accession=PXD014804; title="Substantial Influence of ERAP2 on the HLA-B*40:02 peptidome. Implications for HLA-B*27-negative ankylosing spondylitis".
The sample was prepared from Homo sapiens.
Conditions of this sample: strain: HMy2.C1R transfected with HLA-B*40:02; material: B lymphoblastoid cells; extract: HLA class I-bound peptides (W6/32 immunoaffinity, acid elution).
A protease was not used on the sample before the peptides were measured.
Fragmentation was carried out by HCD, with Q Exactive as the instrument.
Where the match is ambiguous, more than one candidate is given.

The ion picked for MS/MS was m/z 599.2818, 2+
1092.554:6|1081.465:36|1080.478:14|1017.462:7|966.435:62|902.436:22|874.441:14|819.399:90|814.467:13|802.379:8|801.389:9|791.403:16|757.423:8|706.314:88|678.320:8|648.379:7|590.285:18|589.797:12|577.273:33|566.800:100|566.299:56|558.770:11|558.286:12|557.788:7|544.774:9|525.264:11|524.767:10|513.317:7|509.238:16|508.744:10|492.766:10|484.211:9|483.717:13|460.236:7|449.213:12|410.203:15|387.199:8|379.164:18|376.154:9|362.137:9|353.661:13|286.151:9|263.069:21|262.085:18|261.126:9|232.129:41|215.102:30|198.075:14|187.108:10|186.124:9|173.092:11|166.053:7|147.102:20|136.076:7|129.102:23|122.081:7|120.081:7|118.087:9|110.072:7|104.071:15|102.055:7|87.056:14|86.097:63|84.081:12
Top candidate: REYQELM(ox)NV
Confidence: 99%
PTMs: oxidation on M7 | Formula: C50H80N14O18S | Theoretical neutral mass: 1196.5496 Da | Explained intensity: 52% | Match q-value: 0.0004 | Species: Homo sapiens | Precursor neutral mass: 1196.549 Da
Explained peaks: 86.097 imm(L/I), 87.056 imm(N), 102.055 imm(E), 118.087 y1, 136.076 imm(Y), 215.102 y2-NH3, 232.129 y2, 261.126 int(LM(ox)), 262.085 int(M(ox)N), 286.151 b2, 353.661 b5²⁺, 362.137 y3-NH3, 379.164 y3, 410.203 b6²⁺, 449.213 b3, 483.717 b7²⁺, 577.273 b4, 678.320 a5, 706.314 b5, 791.403 a6, 801.389 b6-H2O, 802.379 b6-NH3, 819.399 b6, 902.436 b7-CH4SO, 966.435 b7, 1080.478 b8